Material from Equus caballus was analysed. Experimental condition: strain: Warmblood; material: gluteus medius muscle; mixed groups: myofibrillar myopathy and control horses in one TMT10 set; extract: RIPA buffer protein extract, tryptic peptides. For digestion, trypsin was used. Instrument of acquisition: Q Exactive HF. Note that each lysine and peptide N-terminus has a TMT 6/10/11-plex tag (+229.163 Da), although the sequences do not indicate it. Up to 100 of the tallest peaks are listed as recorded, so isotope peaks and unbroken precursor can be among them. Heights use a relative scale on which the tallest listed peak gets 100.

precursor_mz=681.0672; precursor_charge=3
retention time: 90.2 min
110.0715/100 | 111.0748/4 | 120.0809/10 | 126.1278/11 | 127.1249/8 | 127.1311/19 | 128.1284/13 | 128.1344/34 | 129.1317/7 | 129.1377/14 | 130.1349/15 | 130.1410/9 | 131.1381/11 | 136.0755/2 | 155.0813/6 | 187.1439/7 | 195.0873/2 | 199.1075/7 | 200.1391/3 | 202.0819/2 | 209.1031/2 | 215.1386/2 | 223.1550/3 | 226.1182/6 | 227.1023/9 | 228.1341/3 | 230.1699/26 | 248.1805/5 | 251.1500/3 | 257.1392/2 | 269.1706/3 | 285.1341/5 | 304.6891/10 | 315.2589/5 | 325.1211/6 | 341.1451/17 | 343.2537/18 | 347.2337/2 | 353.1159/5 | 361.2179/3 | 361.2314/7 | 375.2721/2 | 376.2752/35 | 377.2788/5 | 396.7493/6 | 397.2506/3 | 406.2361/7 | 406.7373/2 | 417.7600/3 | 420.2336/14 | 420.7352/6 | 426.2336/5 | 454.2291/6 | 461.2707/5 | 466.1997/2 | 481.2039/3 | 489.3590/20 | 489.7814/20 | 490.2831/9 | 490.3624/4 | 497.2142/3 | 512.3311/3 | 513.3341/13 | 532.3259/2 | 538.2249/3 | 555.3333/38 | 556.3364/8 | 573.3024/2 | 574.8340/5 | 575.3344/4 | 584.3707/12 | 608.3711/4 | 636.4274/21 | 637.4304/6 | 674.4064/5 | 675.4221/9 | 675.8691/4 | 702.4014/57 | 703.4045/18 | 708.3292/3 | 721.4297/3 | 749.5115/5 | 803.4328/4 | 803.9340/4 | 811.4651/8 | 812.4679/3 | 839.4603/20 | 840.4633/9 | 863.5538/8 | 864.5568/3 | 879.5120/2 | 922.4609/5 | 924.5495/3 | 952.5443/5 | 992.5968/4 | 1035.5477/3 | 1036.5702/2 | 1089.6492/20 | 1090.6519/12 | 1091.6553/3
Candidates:
1. LPDFHIPENLFLK, probability 0.99
Mods: only the fixed ones
Molecular formula: C93[13C]8H155N19[15N]2O23
Monoisotopic mass: 2040.1814 Da
Share of listed intensity explained: 76%
Backbone bonds with an ion: 11 of 12
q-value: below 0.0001
Source protein: Apolipoprotein B (APOB, A0A3Q2HRX3)
Location: 1263-1275
Observed mass: 2040.180 Da
Ion assignments: 110.0715 imm. H, 702.4014 b4, 555.3333 b3, 376.2752 y1, 128.1344 reporter ion, 230.1699 cleaved tag, 636.4274 y3, 839.4603 b5, 1089.6492 y7, 489.3590 y2, 127.1311 reporter ion, 703.4045 b4 isotope, 343.2537 b1, 341.1451 int. PEN, 130.1349 reporter ion, 420.2336 b5++, 129.1377 reporter ion, 128.1284 reporter ion, 1090.6519 y7 isotope, 126.1278 reporter ion, 131.1381 reporter ion, 120.0809 imm. F, 227.1023 int. PE, 130.1410 reporter ion, 840.4633 b5 isotope, 863.5538 y5, 556.3364 b3 isotope, 811.4651 a5, 127.1249 reporter ion, 129.1317 reporter ion, 199.1075 int. PE-CO, 637.4304 y3 isotope, 454.2291 int. IPEN, 420.7352 b5++ isotope, 285.1341 int. FH, 315.2589 a1, 674.4064 a4, 377.2788 y1 isotope, 749.5115 y4, 952.5443 b6, 490.3624 y2 isotope, 992.5968 y6, 111.0748 imm. H isotope, 864.5568 y5 isotope, 251.1500 int. HI, 812.4679 a5 isotope, 1091.6553 y7 2nd isotope, 497.2142 int. PDFH, 223.1550 int. HI-CO, 924.5495 a6, 228.1341 int. NL, 200.1391 int. NL-CO, 257.1392 int. FH-CO